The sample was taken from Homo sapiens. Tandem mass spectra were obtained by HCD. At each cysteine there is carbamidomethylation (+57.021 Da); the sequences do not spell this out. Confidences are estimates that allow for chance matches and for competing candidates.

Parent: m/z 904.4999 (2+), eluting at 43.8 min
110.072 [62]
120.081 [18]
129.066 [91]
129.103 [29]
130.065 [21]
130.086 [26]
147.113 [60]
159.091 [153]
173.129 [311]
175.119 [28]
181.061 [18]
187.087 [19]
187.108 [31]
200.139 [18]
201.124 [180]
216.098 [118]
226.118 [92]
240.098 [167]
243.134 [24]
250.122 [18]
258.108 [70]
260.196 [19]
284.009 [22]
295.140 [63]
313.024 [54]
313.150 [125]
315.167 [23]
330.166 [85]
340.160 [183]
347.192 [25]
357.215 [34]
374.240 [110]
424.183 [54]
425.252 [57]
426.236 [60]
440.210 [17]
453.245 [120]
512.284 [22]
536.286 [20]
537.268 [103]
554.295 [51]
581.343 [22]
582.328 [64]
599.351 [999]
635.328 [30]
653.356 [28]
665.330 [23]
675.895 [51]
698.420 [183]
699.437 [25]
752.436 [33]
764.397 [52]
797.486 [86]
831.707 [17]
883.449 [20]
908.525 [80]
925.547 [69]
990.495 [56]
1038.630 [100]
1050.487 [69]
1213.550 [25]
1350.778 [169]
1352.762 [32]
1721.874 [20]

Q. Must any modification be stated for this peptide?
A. No reportable modification.

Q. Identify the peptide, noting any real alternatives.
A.
1. SLEQPSQLQVVPQNLK, 99%

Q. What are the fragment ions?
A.
y1-H2O	129.103
y1-NH3	130.086
y1	147.113
a2	173.129
b2	201.124
SQ internal	216.098
QP internal	226.118
EQ-H2O internal	240.098
LE internal	243.134
EQ internal	258.108
y2	260.196
QPS-H2O internal	295.140
QPS internal	313.150
b3	330.166
PQN internal	340.160
y3-NH3	357.215
y3	374.240
PSQL internal	426.236
b4-H2O	440.210
PQNL internal	453.245
b5-H2O	537.268
PSQLQ internal	554.295
y5-NH3	582.328
y5	599.351
y12++	675.895
y6	698.420
y7	797.486
b8	883.449
y8-NH3	908.525
y8	925.547
y9	1038.630
y12	1350.778

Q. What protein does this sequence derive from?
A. Zinc finger E-box-binding homeobox 1 (ZEB1, P37275), residues 478 to 493.

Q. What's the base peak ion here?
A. m/z 599.351 corresponds to y5, i.e. the last 5 residues (PQNLK), charge 1+.

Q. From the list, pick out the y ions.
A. y1, y2, y3, y5, y6, y7, y8, y9 and y12.

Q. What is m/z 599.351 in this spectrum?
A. Identity of m/z 599.351: y5 - the last 5 residues (PQNLK), charge 1+.